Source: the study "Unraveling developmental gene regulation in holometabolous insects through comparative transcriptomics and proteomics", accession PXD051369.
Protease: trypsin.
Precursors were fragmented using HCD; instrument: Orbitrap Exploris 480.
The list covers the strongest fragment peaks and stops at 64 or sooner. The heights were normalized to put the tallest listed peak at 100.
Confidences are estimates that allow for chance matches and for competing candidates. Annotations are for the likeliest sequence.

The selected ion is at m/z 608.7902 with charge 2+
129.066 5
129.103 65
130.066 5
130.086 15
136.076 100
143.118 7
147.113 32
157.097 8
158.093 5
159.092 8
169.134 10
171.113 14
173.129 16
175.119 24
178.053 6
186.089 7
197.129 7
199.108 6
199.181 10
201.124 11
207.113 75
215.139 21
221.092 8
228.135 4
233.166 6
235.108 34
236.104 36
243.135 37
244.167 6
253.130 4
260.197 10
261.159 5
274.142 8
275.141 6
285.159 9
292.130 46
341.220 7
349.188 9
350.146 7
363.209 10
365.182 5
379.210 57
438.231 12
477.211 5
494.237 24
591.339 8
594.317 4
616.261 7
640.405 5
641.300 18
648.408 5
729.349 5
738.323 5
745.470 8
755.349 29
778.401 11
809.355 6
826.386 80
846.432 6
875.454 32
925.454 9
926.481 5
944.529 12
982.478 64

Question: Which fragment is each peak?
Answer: immonium Y at 136.076, y7 at 826.386, a2 at 207.113, internal-GV-CO at 129.103, y9 at 982.478, y3 at 379.210, b3 at 292.130, b2 at 235.108, y6 at 755.349, y1 at 175.119, y4 at 494.237, y5 at 641.300, internal-VA at 171.113, y8 at 925.454, internal-YG at 221.092, internal-GV at 157.097, internal-AN at 186.089, internal-VA-CO at 143.118, y7-NH3 at 809.355, y1-NH3 at 158.093, y4-NH3 at 477.211, y6-NH3 at 738.323, internal-GVA at 228.135

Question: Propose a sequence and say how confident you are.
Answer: AYGVANFDGFR (0.99)

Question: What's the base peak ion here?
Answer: The ion at m/z 136.076 is immonium Y, corresponding to the immonium ion of tyrosine.